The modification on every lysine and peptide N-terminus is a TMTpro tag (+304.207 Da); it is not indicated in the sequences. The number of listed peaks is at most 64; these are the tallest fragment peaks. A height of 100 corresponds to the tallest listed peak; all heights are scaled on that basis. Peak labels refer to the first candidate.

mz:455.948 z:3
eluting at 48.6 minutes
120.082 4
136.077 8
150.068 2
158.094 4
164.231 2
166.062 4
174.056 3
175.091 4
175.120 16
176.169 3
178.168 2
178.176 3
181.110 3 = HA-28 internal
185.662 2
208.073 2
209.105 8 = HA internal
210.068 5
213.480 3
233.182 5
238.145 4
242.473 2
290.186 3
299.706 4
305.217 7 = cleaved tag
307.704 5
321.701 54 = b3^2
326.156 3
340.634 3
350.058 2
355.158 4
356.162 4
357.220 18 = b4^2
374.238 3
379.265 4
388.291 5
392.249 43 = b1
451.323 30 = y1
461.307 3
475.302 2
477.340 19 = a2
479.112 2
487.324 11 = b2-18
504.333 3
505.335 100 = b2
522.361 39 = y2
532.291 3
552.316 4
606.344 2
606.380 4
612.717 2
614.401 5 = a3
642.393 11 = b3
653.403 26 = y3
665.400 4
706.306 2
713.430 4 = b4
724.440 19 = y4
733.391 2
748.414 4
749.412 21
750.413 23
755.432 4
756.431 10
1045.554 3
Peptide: SIHAMAK (prob. 0.98)
Chemical formula: C48[13C]14H106N12[15N]4O15S; Calculated monoisotopic mass: 1364.8095 Da; Protein match: Protein polybromo-1 (Pbrm1, Q8BSQ9); Protein positions: 244-250; Protein's organism: Mus musculus; Residues whose order the peaks leave open: none

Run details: The sample was obtained from Mus musculus. Hippocampal tissue fractions run on short gels, in-gel trypsin digestion, TMT18-plex labelling, pooled, basic pH RP fractionation, nano C18 90 min gradient LC-MS/MS on Orbitrap Exploris 480, data-dependent HCD. The sample: run type: fraction series; material: hippocampus; fraction: 7. Peptides were produced with trypsin as the protease. Instrument: Orbitrap Exploris 480 (fragmentation by HCD).